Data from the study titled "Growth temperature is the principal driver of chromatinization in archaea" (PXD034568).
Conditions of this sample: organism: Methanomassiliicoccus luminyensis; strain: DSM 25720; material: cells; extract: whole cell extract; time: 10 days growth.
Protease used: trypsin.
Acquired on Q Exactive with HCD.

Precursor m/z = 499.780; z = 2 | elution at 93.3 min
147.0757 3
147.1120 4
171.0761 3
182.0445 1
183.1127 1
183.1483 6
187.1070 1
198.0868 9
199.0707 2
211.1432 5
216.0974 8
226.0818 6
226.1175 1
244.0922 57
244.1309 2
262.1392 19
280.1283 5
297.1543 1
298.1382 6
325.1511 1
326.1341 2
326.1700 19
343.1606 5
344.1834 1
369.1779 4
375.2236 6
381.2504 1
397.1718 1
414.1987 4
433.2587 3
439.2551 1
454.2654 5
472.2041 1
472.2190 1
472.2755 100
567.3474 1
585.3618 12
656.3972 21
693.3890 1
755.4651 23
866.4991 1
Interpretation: DQVAIPLDK 0.99
Molecular formula: C44H75N11O15
Calculated mass: 997.5444 Da
Share of listed intensity explained: 88%
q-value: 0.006
From protein: Methyl-coenzyme M reductase subunit gamma (MMINT_15650, R9T7E3)
Residues: 192-200
Residues whose order the peaks leave open: D1-Q2
Fragment matches:
m/z 147.1120: y1
m/z 262.1392: y2
m/z 375.2236: y3
m/z 472.2755: y4
m/z 585.3618: y5
m/z 656.3972: y6
m/z 755.4651: y7
m/z 244.0922: b2
m/z 343.1606: b3
m/z 414.1987: b4
m/z 244.1309: y2-H2O
m/z 454.2654: y4-H2O
m/z 567.3474: y5-H2O
m/z 866.4991: y8-NH3
m/z 433.2587: y8-H2O++
m/z 226.0818: b2-H2O
m/z 325.1511: b3-H2O
m/z 326.1341: b3-NH3
m/z 397.1718: b4-NH3
m/z 216.0974: a2
m/z 183.1483: int(IP-CO)
m/z 211.1432: int(IP)
m/z 326.1700: int(PLD)
m/z 381.2504: int(VAIP)
m/z 439.2551: int(IPLD)